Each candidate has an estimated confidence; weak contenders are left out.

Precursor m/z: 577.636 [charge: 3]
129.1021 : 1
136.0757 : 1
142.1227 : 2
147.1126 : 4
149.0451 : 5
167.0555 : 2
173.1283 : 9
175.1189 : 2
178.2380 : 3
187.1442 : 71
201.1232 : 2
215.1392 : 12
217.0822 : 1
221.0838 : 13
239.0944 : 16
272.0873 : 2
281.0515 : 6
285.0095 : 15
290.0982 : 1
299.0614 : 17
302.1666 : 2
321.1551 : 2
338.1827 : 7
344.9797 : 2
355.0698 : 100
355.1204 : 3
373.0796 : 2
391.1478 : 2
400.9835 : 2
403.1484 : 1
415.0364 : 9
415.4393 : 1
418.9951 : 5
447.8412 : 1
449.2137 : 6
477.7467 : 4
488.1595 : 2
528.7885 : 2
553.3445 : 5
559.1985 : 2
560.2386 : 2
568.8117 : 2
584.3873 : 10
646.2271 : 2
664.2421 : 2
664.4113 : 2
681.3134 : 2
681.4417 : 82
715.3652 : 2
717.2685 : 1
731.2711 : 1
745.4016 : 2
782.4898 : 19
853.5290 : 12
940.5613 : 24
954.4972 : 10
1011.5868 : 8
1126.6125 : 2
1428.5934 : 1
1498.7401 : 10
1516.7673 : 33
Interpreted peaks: 147.1126 -> y1; 584.3873 -> y5; 681.4417 -> y6; 782.4898 -> y7; 853.5290 -> y8; 940.5613 -> y9; 1011.5868 -> y10; 1126.6125 -> y11; 715.3652 -> y14++; 1516.7673 -> y15; 215.1392 -> b2; 302.1666 -> b3; 129.1021 -> y1-H2O; 664.4113 -> y6-NH3; 1498.7401 -> y15-H2O; 187.1442 -> a2; 173.1283 -> int. IS-CO; 201.1232 -> int. IS; 217.0822 -> int. DT; 272.0873 -> int. SSD-H2O; 290.0982 -> int. SSD; 391.1478 -> int. SSDT; 403.1484 -> int. DTDA
Plausible peptides:
1. TISSDTDASATPPALRK (secure, 99%)
Chemical formula: C72H123N21O28; Calculated monoisotopic mass: 1729.8846 Da; Share of listed intensity explained: 54%; Bond coverage: 10 of 16; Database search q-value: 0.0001; Measured neutral mass: 1729.886 Da; Order taken from the database: T1-I2, S4-T6, P13-R16

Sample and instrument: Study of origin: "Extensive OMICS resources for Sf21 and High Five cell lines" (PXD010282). Organisms in this study: Spodoptera frugiperda and Trichoplusia ni. Experimental condition: strain: High Five; material: cells; extract: tryptic peptides, high pH reversed-phase prefractionated; method: MaxQuant Andromeda peak list, HCD FTMS. Proteins were digested with trypsin. Fragment m/z values are singly charged equivalents where a charge could be assigned, and as recorded otherwise.